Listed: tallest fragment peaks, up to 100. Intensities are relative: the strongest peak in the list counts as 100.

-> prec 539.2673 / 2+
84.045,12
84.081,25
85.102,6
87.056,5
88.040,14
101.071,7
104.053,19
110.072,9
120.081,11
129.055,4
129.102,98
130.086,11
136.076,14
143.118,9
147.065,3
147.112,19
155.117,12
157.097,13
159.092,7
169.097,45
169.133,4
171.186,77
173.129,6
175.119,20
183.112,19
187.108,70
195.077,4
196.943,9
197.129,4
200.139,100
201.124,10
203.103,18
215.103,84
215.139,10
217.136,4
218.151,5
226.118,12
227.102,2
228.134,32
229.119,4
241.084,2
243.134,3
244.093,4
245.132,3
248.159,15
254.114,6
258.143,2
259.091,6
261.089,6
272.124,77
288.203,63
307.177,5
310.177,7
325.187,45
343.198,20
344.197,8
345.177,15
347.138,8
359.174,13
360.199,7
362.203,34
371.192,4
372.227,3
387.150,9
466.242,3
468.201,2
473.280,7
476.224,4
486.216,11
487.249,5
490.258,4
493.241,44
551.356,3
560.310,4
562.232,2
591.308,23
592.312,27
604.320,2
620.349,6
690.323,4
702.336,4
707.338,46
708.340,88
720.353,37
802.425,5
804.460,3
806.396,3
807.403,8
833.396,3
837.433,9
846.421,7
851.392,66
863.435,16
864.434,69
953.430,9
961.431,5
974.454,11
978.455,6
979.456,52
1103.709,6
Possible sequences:
1) VDGVDVMNTK, probability 99%
Modifications: none
Theoretical neutral mass: 1076.5172 Da
Precursor error: +2.6 ppm
Share of listed intensity explained: 39%
From protein: Glucose-6-phosphate isomerase (SMACR_00816, A0A8S9A3C7)
Residues: 122-131
Precursor neutral mass: 1076.520 Da
Residues whose order the peaks leave open: none
What each peak is: immonium K-17 84.081; immonium N 87.056; immonium D 88.040; immonium M 104.053; y1-18 129.102; y1-17 130.086; y1 147.112; a2 187.108; b2 215.103; y2 248.159; b3-18 254.114; b3 272.124; a4 343.198; y3-18 344.197; y3-17 345.177; internal MNT 347.138; y3 362.203; b4 371.192; internal DGVD 387.150; b5 486.216; y4 493.241; y5 592.312; y6 707.338; y8 863.435; y9-17 961.431; y9 978.455

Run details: The sample analysed here came from Sordaria macrospora. The sample: strain: R19027 (wild type); genotype: wild type; genome: PRJNA391581; material: mycelium; time: 7 days; medium: BMM liquid medium; method: trypsin digestion, pH 8. Cleavage enzyme: trypsin.